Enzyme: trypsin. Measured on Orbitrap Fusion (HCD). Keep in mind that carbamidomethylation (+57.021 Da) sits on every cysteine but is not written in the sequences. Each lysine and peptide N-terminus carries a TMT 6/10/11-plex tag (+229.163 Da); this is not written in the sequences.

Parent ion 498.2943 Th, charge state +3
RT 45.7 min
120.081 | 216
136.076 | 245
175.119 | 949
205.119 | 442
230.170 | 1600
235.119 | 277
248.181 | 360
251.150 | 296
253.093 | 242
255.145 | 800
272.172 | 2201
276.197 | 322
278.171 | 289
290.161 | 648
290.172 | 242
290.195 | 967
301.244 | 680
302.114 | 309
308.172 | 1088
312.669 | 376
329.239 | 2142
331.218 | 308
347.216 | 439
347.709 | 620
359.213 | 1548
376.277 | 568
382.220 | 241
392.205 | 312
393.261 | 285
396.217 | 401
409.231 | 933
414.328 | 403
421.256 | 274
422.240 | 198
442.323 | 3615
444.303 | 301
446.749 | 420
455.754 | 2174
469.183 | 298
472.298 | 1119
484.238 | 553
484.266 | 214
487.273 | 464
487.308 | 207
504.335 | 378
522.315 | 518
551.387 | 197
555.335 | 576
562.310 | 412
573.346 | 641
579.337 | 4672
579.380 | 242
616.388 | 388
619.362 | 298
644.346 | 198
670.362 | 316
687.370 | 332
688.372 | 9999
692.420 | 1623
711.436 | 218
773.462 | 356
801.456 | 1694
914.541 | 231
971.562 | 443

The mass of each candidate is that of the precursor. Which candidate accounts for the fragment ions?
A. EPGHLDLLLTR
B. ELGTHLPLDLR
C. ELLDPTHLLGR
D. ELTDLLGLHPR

Final answer: D, ELTDLLGLHPR. Matched ions (b and y): 3 for A, 3 for B, 3 for C and 15 for D.

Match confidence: 99%
Fragment annotation: y1 at 175.12, y3²⁺ at 205.12, whole tag at 230.17, int HP at 235.12, int LH at 251.15, y2-NH3 at 255.15, y2 at 272.17, y5²⁺ at 290.17, int GLH at 308.17, a1 at 331.22, b1 at 359.21, y3-NH3 at 392.21, y3 at 409.23, int LGLH at 421.26, a2 at 444.30, b2 at 472.30, y4 at 522.32, b3-H2O at 555.34, y5-NH3 at 562.31, b3 at 573.35, y5 at 579.34, b4-H2O at 670.36, b4 at 688.37, y6 at 692.42, a5 at 773.46, b5 at 801.46, b6 at 914.54, b7 at 971.56